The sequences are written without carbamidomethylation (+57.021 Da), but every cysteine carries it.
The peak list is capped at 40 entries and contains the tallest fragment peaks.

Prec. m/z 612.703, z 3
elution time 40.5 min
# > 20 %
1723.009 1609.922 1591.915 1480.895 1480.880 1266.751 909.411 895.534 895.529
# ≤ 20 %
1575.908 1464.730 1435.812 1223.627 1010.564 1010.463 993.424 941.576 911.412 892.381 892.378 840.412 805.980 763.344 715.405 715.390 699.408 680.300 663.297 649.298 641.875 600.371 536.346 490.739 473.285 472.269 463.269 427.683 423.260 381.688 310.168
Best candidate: LIETLKKDPVYLLYK
Estimated confidence: 0.99
PTMs: none
Explained intensity: 46%
Cleavages seen: 9 of 14
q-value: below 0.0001
Organism: Chryseobacterium nematophagum
Neutral mass: 1835.087 Da
Stretches of unproven order: T4-L5, P9-V10, L13-K15
Ion assignments:
423.26 → y3
536.35 → y4
641.88 → b11-H2O²⁺
699.41 → y5
895.53 → y7
941.58 → b8
1010.56 → y8
1266.75 → y10
1480.88 → y12
1591.92 → y13-H2O
1609.92 → y13
1723.01 → y14

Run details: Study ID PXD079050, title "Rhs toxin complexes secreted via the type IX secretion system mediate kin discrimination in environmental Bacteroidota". Sample organism: Chryseobacterium nematophagum. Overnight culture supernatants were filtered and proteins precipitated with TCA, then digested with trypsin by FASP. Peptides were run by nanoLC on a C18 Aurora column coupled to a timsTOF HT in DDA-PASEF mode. Enzymatic digestion was performed using trypsin. Spectrometer: timsTOF HT.